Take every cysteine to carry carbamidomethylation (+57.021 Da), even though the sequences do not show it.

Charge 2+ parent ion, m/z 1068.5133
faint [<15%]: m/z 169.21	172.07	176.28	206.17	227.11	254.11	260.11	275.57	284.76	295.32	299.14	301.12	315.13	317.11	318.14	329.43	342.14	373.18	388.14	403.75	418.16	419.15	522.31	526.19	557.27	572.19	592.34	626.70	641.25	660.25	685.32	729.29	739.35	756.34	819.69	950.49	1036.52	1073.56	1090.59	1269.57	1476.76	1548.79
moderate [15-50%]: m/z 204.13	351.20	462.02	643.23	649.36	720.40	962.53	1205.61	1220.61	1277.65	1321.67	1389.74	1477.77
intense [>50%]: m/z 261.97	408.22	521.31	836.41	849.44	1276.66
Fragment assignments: no ion series assigned
Top candidate: unassigned

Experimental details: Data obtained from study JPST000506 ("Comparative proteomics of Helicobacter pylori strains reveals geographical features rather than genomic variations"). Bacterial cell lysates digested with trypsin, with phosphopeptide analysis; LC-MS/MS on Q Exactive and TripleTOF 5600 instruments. The proteins underwent trypsin digestion.